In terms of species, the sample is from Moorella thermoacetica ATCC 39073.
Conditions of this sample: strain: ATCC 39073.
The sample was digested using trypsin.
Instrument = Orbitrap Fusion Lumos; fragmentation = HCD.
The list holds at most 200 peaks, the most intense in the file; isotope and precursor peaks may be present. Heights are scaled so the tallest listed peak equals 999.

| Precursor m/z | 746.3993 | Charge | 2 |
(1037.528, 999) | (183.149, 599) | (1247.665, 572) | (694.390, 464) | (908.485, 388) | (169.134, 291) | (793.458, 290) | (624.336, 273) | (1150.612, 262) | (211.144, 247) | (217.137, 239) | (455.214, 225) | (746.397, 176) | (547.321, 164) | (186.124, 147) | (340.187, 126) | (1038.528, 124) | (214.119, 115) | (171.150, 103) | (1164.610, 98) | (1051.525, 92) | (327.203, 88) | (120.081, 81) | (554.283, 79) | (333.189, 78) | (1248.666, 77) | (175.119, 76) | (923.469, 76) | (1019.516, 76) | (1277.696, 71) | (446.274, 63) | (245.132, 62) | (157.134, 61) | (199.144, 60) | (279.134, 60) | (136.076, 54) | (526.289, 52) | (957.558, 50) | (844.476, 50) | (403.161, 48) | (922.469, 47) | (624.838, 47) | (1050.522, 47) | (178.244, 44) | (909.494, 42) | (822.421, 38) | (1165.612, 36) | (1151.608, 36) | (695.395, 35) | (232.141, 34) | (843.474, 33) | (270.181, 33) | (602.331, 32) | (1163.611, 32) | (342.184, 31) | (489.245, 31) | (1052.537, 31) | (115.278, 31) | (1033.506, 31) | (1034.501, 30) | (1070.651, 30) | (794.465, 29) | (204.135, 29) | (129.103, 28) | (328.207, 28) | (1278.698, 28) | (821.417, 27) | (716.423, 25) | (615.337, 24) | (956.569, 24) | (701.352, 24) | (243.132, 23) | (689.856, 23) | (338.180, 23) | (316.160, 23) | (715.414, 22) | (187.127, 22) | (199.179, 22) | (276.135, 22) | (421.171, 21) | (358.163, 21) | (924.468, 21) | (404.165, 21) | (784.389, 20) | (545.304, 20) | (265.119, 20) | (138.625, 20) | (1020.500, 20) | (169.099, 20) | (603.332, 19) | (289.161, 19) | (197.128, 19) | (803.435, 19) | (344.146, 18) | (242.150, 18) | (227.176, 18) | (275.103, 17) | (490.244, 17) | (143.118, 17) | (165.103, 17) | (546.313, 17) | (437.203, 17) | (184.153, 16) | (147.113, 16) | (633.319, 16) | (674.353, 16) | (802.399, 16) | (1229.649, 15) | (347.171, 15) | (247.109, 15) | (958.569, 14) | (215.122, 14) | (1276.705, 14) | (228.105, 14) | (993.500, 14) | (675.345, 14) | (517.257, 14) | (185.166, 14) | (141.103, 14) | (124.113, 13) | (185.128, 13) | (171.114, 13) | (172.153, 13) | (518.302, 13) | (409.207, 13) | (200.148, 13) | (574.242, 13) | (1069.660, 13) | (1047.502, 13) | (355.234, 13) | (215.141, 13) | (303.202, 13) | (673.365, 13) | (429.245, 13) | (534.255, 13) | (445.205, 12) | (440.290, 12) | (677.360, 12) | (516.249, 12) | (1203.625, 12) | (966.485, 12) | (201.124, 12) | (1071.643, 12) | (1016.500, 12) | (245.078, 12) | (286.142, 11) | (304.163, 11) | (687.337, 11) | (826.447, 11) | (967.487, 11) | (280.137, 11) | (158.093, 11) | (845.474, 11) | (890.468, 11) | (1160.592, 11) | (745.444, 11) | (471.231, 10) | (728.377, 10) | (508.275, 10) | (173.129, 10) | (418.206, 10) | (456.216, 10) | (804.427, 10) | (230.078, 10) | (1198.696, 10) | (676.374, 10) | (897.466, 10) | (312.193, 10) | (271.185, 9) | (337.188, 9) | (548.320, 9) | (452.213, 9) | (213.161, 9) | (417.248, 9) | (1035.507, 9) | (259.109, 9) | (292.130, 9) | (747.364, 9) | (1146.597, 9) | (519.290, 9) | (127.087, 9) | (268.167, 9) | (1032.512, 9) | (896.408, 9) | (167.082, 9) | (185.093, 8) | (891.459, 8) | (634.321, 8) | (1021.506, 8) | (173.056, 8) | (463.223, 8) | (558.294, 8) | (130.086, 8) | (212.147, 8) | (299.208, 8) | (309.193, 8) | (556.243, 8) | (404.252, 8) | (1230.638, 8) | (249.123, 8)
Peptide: LMPIEDVFTITGR
Confidence: 99%
Matched intensity: 64%; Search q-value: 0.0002; Neutral mass: 1490.784 Da; Termini: one end was not made by the enzyme
Interpreted peaks:
120.081 imm(F)
158.093 y1-NH3+
175.119 y1+
183.149 int. PI-CO
184.153 int. PI-CO isotope
197.128 int. TI-H2O
211.144 int. PI
212.147 int. PI isotope
215.141 int. TI
217.137 a2+
232.141 y2+
243.132 int. IE
245.078 int. ED
245.132 b2+
249.123 int. FT
316.160 y3-NH3+
333.189 y3+
340.187 int. PIE
342.184 b3+
344.146 int. EDV
358.163 int. IED
429.245 y4-NH3+
446.274 y4+
455.214 int. PIED
456.216 int. PIED isotope
463.223 int. DVFT
471.231 int. MPIE
547.321 y5+
548.320 y5+ isotope
554.283 int. PIEDV
624.336 y11++
624.838 y11++ isotope
676.374 y6-H2O+
677.360 y6-NH3+
689.856 y12++
694.390 y6+
695.395 y6+ isotope
701.352 int. PIEDVF
746.397 precursor++
793.458 y7+
794.465 y7+ isotope
890.468 y8-H2O+
891.459 y8-NH3+
908.485 y8+
909.494 y8+ isotope
1019.516 y9-H2O+
1020.500 y9-NH3+
1021.506 y9-NH3+ isotope
1037.528 y9+
1038.528 y9+ isotope
1150.612 y10+
1151.608 y10+ isotope
1229.649 y11-H2O+
1247.665 y11+
1248.666 y11+ isotope